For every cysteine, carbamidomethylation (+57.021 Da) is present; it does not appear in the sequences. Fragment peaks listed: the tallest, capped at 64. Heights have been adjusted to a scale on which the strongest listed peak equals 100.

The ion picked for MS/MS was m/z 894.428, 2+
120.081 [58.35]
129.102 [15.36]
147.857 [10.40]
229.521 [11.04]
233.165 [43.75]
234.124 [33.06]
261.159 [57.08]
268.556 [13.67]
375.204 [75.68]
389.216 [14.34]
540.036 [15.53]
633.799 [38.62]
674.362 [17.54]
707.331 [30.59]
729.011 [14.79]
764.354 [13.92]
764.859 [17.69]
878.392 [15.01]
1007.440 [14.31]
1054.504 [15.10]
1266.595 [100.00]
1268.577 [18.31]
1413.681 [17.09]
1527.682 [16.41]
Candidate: FLNFPDENHWVQNK
Estimated confidence: very strong, 99%
Modifications: none | Formula: C83H114N22O23 | Explained intensity: 78% | Cleavages seen: 7 of 13 | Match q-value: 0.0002 | Source protein: Dipeptidyl-peptidase 5 (AO090011000795-A, Q9Y8E3) | Protein positions: 670-683 | Taxon: Aspergillus oryzae | Residues whose order the peaks leave open: F1-L2, P5-D6, E7-H9, W10-V11, N13-K14
Fragment ions:
- 120.08: immonium F
- 129.10: y1-H2O
- 233.17: a2
- 261.16: b2
- 375.20: b3
- 389.22: y3
- 633.80: y10++
- 674.36: y5
- 707.33: y11++
- 764.35: b12++
- 764.86: b12++ isotope
- 1054.50: y8
- 1266.60: y10
- 1413.68: y11
- 1527.68: b12

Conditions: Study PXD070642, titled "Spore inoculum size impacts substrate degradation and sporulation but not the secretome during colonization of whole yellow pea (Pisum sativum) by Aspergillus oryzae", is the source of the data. The study's record names Lathyrus oleraceus and Aspergillus oryzae RIB40. Experimental condition: material: aqueous extract of colonized pea; time: 7 days; medium: whole yellow pea (solid-state fermentation). enzyme=trypsin. MS instrument: Orbitrap Exploris 480.